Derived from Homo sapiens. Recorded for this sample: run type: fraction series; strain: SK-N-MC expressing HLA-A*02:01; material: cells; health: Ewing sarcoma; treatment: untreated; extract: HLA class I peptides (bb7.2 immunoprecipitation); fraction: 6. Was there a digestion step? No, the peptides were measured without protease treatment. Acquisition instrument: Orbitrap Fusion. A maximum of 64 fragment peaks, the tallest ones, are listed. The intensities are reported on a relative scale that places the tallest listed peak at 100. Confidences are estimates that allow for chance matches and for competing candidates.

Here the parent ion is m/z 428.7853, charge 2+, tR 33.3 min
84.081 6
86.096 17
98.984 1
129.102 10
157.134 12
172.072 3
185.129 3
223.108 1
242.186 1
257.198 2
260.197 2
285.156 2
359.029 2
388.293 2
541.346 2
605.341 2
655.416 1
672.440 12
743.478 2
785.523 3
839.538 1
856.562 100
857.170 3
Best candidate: ALGNIKKL [very strong]
Mods: none
Formula: C39H73N11O10
Theoretical neutral mass: 855.5542 Da
Share of listed intensity explained: 84%
Bond coverage: 4 of 7
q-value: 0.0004
Protein match: Borealin (CDCA8, Q53HL2)
Organism: Homo sapiens
Neutral mass: 855.556 Da
Order not fixed by the main ion series: G3-I5, K7-L8
Identified fragments: 856.562 (p+), 86.096 (L/I immonium), 672.440 (y6+), 157.134 (a2+), 84.081 (K-NH3 immonium), 785.523 (y7+), 185.129 (b2+), 260.197 (y2+), 285.156 (int(LGN)), 388.293 (y3+), 242.186 (y2-H2O+), 655.416 (y6-NH3+)